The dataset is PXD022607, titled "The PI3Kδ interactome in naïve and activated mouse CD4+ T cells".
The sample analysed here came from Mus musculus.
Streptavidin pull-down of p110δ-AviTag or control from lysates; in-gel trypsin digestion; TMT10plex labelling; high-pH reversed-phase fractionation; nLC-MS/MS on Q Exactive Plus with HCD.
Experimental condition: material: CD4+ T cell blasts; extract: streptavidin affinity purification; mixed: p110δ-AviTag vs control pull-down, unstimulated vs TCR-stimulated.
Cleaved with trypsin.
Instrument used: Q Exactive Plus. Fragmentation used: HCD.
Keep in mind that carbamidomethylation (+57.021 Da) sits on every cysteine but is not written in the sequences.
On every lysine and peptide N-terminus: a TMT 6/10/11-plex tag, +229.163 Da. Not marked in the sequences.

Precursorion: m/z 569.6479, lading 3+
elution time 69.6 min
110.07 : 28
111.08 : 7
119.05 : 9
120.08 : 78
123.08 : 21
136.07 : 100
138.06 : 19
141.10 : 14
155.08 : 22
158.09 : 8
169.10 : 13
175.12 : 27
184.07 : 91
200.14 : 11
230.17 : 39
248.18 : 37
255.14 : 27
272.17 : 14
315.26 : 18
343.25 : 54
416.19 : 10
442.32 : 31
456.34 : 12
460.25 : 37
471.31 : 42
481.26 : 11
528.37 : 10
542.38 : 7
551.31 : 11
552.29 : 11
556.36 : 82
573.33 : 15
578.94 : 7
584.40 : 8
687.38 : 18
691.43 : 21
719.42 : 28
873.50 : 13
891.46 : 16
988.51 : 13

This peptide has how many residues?
Residues: 13.

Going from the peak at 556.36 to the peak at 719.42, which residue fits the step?
Here the gap is 163.06, a match for tyrosine (Y) with its residue mass of 163.06.

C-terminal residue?
Arginine (R).

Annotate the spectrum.
F immonium 120.08, Y immonium 136.07, int. PG 155.08, y1-NH3+ 158.09, y1+ 175.12, intact tag 230.17, y2-NH3+ 255.14, y2+ 272.17, a1+ 315.26, b1+ 343.25, int. PGFN 416.19, b2+ 442.32, y4+ 460.25, a3+ 528.37, b3+ 556.36, y5+ 573.33, y6+ 687.38, a4+ 691.43, b4+ 719.42, b6+ 873.50, y8+ 891.46, y9+ 988.51

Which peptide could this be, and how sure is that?
LVNYPGFNISTPR 0.99

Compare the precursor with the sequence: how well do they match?
We calculate m/z 569.6524, so the error is -7.9 ppm.